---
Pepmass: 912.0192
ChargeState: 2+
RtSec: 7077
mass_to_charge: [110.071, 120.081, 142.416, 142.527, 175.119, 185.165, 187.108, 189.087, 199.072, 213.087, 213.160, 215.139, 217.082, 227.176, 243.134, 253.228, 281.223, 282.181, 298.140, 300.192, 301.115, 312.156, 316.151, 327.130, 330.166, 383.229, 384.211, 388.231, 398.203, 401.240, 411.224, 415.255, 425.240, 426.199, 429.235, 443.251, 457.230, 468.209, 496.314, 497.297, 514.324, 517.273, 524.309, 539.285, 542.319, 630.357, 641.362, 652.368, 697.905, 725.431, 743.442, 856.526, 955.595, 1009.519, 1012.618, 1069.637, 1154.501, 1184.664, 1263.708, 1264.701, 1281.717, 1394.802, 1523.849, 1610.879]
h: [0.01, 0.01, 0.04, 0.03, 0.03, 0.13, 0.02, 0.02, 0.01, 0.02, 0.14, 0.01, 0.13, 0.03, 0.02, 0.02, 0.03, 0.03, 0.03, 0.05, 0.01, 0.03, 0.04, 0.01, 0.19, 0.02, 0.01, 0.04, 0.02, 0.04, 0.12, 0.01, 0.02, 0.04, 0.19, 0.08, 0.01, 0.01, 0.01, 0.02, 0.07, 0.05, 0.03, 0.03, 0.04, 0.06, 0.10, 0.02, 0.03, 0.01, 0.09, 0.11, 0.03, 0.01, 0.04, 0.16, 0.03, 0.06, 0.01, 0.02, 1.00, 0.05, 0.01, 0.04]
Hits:
* LVDSLPEGGVLLLENVR 55%
* LVSDLPEGGVLLLENVR 45%
These differ by one swap of neighbours.
Identified fragments for the first candidate:
175.119,y1+
185.165,a2+
213.160,b2+
298.140,DSL-H2O internal
300.192,a3+
316.151,DSL internal
388.231,y3+
517.273,y4+
630.357,y5+
725.431,y6-H2O+
743.442,y6+
856.526,y7+
955.595,y8+
1012.618,y9+
1069.637,y10+
1610.879,y15+

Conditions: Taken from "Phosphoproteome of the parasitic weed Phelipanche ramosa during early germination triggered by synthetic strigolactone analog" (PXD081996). The sample: organism: Phelipanche ramosa; material: seeds. Digestion of the proteins employed trypsin. Instrument = Orbitrap Exploris 240; fragmentation = HCD.